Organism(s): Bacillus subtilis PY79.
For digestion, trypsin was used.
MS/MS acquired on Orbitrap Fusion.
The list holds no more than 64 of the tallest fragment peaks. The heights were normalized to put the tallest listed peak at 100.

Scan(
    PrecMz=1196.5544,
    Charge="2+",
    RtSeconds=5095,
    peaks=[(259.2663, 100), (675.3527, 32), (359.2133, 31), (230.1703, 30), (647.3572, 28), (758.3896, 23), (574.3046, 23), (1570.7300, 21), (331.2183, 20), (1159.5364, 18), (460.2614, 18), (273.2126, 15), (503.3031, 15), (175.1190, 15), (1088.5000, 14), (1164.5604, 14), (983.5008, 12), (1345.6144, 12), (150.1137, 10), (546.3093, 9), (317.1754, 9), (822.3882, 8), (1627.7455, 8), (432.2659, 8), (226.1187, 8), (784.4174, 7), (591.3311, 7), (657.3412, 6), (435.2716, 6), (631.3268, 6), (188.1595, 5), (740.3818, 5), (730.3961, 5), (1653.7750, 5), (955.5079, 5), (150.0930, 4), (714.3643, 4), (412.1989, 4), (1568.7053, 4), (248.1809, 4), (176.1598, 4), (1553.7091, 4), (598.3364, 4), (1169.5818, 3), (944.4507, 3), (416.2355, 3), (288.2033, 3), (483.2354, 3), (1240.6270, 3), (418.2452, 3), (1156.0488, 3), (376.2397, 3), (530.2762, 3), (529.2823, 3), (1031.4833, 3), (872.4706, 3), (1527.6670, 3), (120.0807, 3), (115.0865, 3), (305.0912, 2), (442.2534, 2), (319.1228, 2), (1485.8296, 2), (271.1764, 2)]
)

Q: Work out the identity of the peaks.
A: {"imm. F": 120.08, "y1": 175.12, "int. PQ": 226.12, "intact tag": 230.17, "y2-NH3": 271.18, "y2": 288.20, "int. GSC[+57.0215]": 305.09, "a1": 331.22, "b1": 359.21, "int. PQW": 412.20, "y3-NH3": 418.25, "a2": 432.27, "y3": 435.27, "b2-H2O": 442.25, "b2": 460.26, "int. PQWA": 483.24, "a3": 546.31, "b3": 574.30, "y4": 598.34, "a4": 647.36, "b4-H2O": 657.34, "b4": 675.35, "b5-CH4SO": 758.39, "y5": 784.42, "b5": 822.39, "y6": 944.45, "b7-CH4SO": 983.50, "y7": 1031.48, "y8": 1088.50, "y9": 1159.54, "p-CH4SO²⁺": 1164.56, "b8-CH4SO": 1169.58, "y10": 1345.61, "y12-NH3": 1553.71, "y12": 1570.73, "y13-CH4SO": 1653.78}

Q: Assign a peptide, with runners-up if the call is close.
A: [+229.1629]-ETNTM[+15.9949]PQWAGSC[+57.0215]WYFLR
How sure: confident, 99%
Other possibilities: none close

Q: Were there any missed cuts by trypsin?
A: No.

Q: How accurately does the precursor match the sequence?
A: The calculated m/z is 1196.5562, so the error is -1.5 ppm.